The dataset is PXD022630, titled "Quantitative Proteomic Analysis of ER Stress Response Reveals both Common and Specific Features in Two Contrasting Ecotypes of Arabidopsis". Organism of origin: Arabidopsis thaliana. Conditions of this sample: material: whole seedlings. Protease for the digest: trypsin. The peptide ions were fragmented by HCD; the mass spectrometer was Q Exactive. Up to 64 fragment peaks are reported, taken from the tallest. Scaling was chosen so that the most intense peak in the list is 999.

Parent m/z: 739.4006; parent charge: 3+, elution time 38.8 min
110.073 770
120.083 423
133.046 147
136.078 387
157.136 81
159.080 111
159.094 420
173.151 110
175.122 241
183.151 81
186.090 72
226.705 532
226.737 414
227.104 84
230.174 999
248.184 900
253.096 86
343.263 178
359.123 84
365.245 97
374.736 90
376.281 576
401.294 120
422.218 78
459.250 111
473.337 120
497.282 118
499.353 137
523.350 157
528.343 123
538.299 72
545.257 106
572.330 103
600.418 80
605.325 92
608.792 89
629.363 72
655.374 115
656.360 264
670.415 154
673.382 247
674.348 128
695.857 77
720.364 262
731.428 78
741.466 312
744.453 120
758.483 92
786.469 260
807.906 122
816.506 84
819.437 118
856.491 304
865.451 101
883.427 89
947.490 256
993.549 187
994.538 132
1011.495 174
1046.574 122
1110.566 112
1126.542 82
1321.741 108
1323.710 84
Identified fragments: {"H immonium": 110.073, "F immonium": 120.083, "Y immonium": 136.078, "intact tag": 230.174, "y(1)": 376.281, "y(6) 2+": 497.282, "y(2)": 523.350, "b(3)": 605.325, "b(4)-CH4SO": 656.360, "y(3)": 670.415, "b(4)": 720.364, "y(4)": 741.466, "y(5)": 856.491, "b(5)": 883.427, "b(6)-CH4SO": 947.490, "y(6)": 993.549, "y(6) isotope": 994.538, "b(6)": 1011.495, "b(7)": 1110.566}
Peptide: [TMT6plex]-M[Oxidation]DIDYQVLHDAFFK[TMT6plex] - 99%
Theoretical neutral mass: 2215.1389 Da | Explained intensity: 46% | Bonds covered: 11 of 13 | Measured neutral mass: 2215.180 Da | Order not fixed by the main ion series: M1-I3